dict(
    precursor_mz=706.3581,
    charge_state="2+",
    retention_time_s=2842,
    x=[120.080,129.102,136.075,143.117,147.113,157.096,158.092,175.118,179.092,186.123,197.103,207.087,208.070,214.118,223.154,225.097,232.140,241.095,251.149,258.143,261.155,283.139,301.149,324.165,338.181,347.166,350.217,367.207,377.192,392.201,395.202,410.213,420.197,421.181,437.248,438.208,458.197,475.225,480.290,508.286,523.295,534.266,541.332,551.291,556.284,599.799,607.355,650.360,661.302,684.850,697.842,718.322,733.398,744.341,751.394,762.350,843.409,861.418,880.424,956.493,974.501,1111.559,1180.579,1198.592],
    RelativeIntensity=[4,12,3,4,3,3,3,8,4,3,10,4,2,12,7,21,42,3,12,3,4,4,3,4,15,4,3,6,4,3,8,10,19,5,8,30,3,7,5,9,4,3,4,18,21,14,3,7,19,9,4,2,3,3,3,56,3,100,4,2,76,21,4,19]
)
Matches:
- (carb)-AVSHLVTWQDGR [very high, 99%]
Modified residues: carbamylation on the N-terminus
Molecular formula: C61H94N20O19
Monoisotopic mass: 1410.7004 Da
Error: +0.9 ppm
Intensity explained: 84%
Observed mass: 1410.702 Da
Fragment matches: 158.092 (y1-NH3); 175.118 (y1); 186.123 (a2); 197.103 (SH-CO internal); 207.087 (SH-H2O internal); 214.118 (b2); 223.154 (HL-CO internal); 225.097 (SH internal); 232.140 (y2); 251.149 (HL internal); 283.139 (b3-H2O); 301.149 (b3); 324.165 (VSH internal); 338.181 (SHL internal); 347.166 (y3); 350.217 (HLV internal); 410.213 (a4); 420.197 (b4-H2O); 437.248 (VSHL internal); 438.208 (b4); 458.197 (y4-NH3); 475.225 (y4); 523.295 (a5); 551.291 (b5); 556.284 (y9^2); 599.799 (y10^2); 650.360 (b6); 661.302 (y5); 697.842 (precursor-NH3^2); 733.398 (b7-H2O); 744.341 (y6-H2O); 762.350 (y6); 843.409 (y7-H2O); 861.418 (y7); 956.493 (y8-H2O); 974.501 (y8); 1111.559 (y9); 1180.579 (b10); 1198.592 (y10)

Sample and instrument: The sample is from Homo sapiens. Sample details: clinical group: histologically normal; time: fetal; material: testis; extract: basic reversed-phase peptide fractionation; method: basic reversed-phase fractionation, LTQ Orbitrap Elite; fraction: 12. The digesting enzyme was trypsin. Precursors were fragmented using HCD.